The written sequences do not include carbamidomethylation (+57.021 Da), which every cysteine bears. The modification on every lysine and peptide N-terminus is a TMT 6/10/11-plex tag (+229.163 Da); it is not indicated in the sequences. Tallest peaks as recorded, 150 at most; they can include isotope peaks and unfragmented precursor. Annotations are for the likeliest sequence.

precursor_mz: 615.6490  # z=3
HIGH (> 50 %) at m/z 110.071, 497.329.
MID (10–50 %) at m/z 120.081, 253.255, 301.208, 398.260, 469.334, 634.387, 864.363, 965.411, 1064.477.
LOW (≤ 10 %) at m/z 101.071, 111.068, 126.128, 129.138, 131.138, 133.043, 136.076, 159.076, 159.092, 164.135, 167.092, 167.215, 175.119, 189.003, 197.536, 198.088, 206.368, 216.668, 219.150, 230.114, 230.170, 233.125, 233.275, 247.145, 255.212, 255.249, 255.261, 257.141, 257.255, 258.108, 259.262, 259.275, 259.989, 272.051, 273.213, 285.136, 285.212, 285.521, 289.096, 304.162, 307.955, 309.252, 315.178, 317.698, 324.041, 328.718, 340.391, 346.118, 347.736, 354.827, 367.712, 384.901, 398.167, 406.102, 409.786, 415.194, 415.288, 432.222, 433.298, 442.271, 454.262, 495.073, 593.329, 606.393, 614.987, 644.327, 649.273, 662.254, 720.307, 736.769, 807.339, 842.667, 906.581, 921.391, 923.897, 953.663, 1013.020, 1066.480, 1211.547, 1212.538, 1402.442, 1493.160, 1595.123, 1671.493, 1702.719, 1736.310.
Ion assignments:
101.071,imm Q
110.071,imm H
120.081,imm F
126.128,reporter
129.138,reporter
131.138,reporter
133.043,imm C(cam)
159.076,internal TG
175.119,y1
219.150,internal FV-CO
230.114,internal QE-CO
230.170,intact tag
247.145,internal FV
257.141,internal HF-CO
258.108,internal QE
273.213,a1
285.136,internal HF
289.096,internal CQ
301.208,b1
304.162,y2
317.698,b4²⁺
346.118,internal GCQ
398.260,b2
415.194,y3-NH3
432.222,y3
469.334,a3
497.329,b3
606.393,a4
634.387,b4
649.273,y5
720.307,y6
807.339,y7
864.363,y8
965.411,y9
1064.477,y10
1211.547,y11
What it could be:
  APVHFVTGSAGCQER, 99%
Mods: only the fixed ones | Calculated monoisotopic mass: 1843.9202 Da | Mass error: +2.7 ppm | Backbone bonds with an ion: 13 of 14 | Measured neutral mass: 1843.925 Da | Order not shown by the fragments: G11-C12

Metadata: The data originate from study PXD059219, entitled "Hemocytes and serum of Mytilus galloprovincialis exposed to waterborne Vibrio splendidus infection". Species sampled: Mytilus galloprovincialis. The sample: run type: fraction series; material: hemocytes; tmt mix: 5 control and 5 Vibrio splendidus infected pools; fraction: high pH fraction 6. Protease used: trypsin. Measured on LTQ Orbitrap Elite.